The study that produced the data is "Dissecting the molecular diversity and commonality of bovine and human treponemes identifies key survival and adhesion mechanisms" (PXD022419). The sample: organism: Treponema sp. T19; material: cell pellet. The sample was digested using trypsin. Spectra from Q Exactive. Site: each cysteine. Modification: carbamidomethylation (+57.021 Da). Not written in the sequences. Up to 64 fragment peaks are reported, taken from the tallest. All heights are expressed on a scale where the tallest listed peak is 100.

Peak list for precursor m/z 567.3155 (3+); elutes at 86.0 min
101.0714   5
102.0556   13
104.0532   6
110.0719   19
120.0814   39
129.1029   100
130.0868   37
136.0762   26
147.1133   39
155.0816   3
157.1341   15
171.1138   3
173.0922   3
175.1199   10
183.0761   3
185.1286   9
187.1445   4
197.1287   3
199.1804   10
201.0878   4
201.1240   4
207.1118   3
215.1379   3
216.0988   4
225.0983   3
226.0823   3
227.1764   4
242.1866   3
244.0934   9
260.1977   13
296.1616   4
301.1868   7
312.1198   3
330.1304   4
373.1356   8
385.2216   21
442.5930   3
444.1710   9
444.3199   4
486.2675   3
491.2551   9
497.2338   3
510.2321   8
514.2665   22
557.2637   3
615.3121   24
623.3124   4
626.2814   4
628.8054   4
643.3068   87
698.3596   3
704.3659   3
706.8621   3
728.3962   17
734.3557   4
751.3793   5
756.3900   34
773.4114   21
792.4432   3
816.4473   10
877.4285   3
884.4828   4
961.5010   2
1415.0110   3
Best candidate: RLDEEIKNEEALIK (near certain)
Modified residues: none
Formula: C73H126N20O26
Theoretical neutral mass: 1698.9152 Da
Precursor mass error: +5.6 ppm
Share of listed intensity explained: 64%
Backbone bonds with an ion: 9 of 13
Observed mass: 1698.925 Da
Peaks accounted for: 129.1029 (y1-H2O); 643.3068 (b5); 147.1133 (y1); 130.0868 (y1-NH3); 756.3900 (b6); 615.3121 (a5); 514.2665 (b4); 385.2216 (b3); 728.3962 (a6); 102.0556 (imm E); 260.1977 (y2); 816.4473 (y7); 444.1710 (int. NEEA); 491.2551 (b8-NH3^2); 373.1356 (int. NEE); 626.2814 (b5-NH3); 884.4828 (b7); 444.3199 (y4); 330.1304 (int. EEA); 187.1445 (y3^2); 628.8054 (b10^2); 486.2675 (a4); 497.2338 (b4-NH3); 242.1866 (y2-H2O); 312.1198 (int. EEA-H2O); 706.8621 (y12-H2O^2)